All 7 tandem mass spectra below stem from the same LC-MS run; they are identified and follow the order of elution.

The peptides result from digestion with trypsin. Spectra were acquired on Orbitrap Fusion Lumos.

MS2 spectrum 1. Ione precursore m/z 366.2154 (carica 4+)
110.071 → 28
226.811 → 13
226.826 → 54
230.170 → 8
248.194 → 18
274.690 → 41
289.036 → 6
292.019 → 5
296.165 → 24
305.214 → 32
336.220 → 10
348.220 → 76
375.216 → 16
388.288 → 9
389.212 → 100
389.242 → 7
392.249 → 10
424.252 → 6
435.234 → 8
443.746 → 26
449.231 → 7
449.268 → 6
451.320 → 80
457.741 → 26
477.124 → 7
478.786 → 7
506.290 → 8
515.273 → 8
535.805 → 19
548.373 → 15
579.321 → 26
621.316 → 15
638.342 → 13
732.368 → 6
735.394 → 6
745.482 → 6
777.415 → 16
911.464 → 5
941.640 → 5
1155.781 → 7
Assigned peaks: 451.320 [y1 +K(+304.21)]; 548.373 [y2 +P]; 274.690 [y2++]; 478.786 [y5++ +DRH]; 535.805 [y7++ +GG]; 392.249 [b1 +(+304.21)-S]; 449.268 [b2 +G]; 506.290 [b3 +G]; 621.316 [b4 +D]; 777.415 [b5 +R]; 389.212 [b5++]; 457.741 [b6++ +H]; 449.231 [b6-NH3++]; 110.071 [Imm-H]; 305.214 [whole tag]
Possible identities:
1. (+304.21)-SGGDRHPK(+304.21) [secure]
Elemental formula: C50[13C]14H106N16[15N]4O18 | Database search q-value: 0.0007 | Neutral mass: 1460.832 Da

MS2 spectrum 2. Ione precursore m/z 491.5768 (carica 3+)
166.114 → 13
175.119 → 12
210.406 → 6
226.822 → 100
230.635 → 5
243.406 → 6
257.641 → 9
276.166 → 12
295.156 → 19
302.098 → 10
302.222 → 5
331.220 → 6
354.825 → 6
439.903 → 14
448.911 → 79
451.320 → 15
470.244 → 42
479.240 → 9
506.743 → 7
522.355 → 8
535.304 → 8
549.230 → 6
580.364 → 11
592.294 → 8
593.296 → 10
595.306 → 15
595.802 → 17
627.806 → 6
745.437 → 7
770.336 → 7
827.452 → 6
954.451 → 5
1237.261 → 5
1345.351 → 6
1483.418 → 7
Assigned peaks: 175.119 [y1 +R]; 331.220 [y2 +R]; 166.114 [y2++]; 230.635 [y3++ +E]; 295.156 [y4++ +E]; 470.244 [p-CH4SO+++]
Possible identities:
1. (+304.21)-M(+15.99)GIM(+15.99)DEERR [probable]
Elemental formula: C52[13C]7H102N16[15N]2O21S2 | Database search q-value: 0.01 | Neutral mass: 1471.709 Da

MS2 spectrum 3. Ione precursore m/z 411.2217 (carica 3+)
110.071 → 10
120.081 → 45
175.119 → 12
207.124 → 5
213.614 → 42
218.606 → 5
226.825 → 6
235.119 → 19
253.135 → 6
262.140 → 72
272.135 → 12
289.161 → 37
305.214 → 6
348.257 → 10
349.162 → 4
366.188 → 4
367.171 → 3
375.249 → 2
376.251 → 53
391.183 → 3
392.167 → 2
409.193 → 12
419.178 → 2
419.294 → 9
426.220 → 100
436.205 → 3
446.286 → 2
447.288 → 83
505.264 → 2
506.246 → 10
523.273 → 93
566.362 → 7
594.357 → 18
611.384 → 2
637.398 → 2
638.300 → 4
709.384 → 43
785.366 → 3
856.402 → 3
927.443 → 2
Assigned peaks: 175.119 [y1 +R]; 289.161 [y2 +N]; 426.220 [y3 +H]; 213.614 [y3++]; 523.273 [y4 +P]; 262.140 [y4++]; 638.300 [y5 +D]; 785.366 [y6 +F]; 856.402 [y7 +A]; 376.251 [b1 +(+304.21)-A]; 447.288 [b2 +A]; 594.357 [b3 +F]; 709.384 [b4 +D]; 272.135 [y2-NH3]; 409.193 [y3-NH3]; 505.264 [y4-H2O]; 506.246 [y4-NH3]; 348.257 [a1]; 419.294 [a2]; 566.362 [a3]; 207.124 [PH-CO internal]; 235.119 [PH internal]; 349.162 [PHN internal]; 110.071 [Imm-H]; 120.081 [Imm-F]; 305.214 [whole tag]
Possible identities:
1. (+304.21)-AAFDPHNR [secure]
Elemental formula: C48[13C]7H83N15[15N]2O15 | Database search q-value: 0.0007 | Neutral mass: 1230.643 Da

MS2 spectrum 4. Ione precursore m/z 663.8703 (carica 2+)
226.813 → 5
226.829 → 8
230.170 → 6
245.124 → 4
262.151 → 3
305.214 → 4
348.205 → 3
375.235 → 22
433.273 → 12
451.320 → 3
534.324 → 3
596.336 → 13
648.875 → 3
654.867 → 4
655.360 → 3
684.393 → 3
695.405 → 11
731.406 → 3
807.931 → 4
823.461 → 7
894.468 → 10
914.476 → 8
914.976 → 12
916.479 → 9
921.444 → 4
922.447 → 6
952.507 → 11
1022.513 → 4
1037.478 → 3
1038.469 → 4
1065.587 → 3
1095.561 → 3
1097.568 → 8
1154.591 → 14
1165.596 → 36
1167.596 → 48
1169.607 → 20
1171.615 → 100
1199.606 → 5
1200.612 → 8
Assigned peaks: 262.151 [y2 +SR]; 375.235 [y3 +L]; 731.406 [y6 +VQE]; 894.468 [y7 +Y]; 433.273 [b1 +(+304.21)-Q]; 596.336 [b2 +Y]; 695.405 [b3 +V]; 823.461 [b4 +Q]; 952.507 [b5 +E]; 1065.587 [b6 +L]; 245.124 [y2-NH3]; 654.867 [p-H2O++]; 655.360 [p-NH3++]; 305.214 [whole tag]
Possible identities:
1. (+304.21)-QYVQELSR [secure]
Elemental formula: C52[13C]7H96N14[15N]2O18 | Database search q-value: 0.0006 | Neutral mass: 1325.726 Da

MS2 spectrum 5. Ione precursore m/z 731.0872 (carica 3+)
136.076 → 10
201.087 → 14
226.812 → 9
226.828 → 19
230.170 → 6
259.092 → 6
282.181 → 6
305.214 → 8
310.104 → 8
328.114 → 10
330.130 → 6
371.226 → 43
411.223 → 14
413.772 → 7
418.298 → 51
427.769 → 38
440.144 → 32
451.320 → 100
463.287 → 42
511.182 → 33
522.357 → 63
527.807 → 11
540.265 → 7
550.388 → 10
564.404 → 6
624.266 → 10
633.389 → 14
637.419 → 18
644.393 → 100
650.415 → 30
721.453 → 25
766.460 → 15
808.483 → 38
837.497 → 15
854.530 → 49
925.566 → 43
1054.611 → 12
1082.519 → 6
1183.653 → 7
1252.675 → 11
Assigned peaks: 451.320 [y1 +K(+304.21)]; 522.357 [y2 +A]; 650.415 [y3 +Q]; 721.453 [y4 +A]; 808.483 [y5 +S]; 418.298 [b1 +(+304.21)-L]; 644.393 [b3 +PE]; 854.530 [b5 +PL]; 925.566 [b6 +A]; 1054.611 [b7 +E]; 1183.653 [b8 +E]; 633.389 [y3-NH3]; 1252.675 [b9-H2O]; 201.087 [AE internal]; 259.092 [EE internal]; 282.181 [PLA internal]; 330.130 [AEE internal]; 411.223 [EPLA internal]; 540.265 [PLAEE internal]; 305.214 [whole tag]
Possible identities:
1. (+304.21)-LPEPLAEESLSAQAK(+304.21) [secure]
Elemental formula: C85[13C]14H165N19[15N]4O31 | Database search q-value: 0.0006 | Neutral mass: 2190.240 Da

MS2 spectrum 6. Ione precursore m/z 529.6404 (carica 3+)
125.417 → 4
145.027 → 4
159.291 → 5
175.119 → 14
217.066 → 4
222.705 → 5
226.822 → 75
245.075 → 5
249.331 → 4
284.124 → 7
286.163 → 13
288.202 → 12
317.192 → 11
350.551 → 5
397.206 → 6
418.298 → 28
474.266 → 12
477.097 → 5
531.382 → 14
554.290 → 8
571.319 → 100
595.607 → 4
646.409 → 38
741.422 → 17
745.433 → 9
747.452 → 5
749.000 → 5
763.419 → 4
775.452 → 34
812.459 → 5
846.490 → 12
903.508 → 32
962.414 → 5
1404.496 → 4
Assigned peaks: 175.119 [y1 +R]; 288.202 [y2 +L]; 474.266 [y4 +GE]; 571.319 [y5 +P]; 286.163 [y5++]; 741.422 [y7 +GL]; 812.459 [y8 +A]; 418.298 [b1 +(+304.21)-I]; 531.382 [b2 +L]; 646.409 [b3 +D]; 775.452 [b4 +E]; 846.490 [b5 +A]; 903.508 [b6 +G]; 554.290 [y5-NH3]; 747.452 [a4]; 245.075 [DE internal]; 284.124 [PGE internal]; 397.206 [LPGE internal]
Possible identities:
1. (+304.21)-ILDEAGLPGELR [secure]
Elemental formula: C64[13C]7H120N16[15N]2O22 | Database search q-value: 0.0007 | Neutral mass: 1585.899 Da

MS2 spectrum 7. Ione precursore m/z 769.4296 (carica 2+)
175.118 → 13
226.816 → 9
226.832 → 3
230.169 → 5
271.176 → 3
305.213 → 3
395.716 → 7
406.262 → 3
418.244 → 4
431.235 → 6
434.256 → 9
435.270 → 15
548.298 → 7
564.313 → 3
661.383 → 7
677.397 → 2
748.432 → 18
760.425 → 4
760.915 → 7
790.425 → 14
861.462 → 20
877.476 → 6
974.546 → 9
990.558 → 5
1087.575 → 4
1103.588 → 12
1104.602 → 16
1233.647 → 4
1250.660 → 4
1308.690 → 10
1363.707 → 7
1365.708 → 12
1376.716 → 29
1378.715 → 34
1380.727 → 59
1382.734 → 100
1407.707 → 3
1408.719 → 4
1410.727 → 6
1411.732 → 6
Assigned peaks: 175.118 [y1 +R]; 435.270 [y3 +FL]; 564.313 [y4 +E]; 677.397 [y5 +I]; 748.432 [y6 +A]; 877.476 [y7 +E]; 990.558 [y8 +L]; 1104.602 [y9 +N]; 434.256 [b1 +(+304.21)-E]; 548.298 [b2 +N]; 661.383 [b3 +L]; 790.425 [b4 +E]; 861.462 [b5 +A]; 974.546 [b6 +I]; 1103.588 [b7 +E]; 1250.660 [b8 +F]; 271.176 [y2-NH3]; 418.244 [y3-NH3]; 1087.575 [y9-NH3]; 406.262 [a1]; 760.425 [p-H2O++]; 760.915 [p-NH3++]; 305.213 [whole tag]
Possible identities:
1. (+304.21)-ENLEAIEFLR [secure]
Elemental formula: C63[13C]7H113N15[15N]2O21 | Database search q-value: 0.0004 | Neutral mass: 1536.845 Da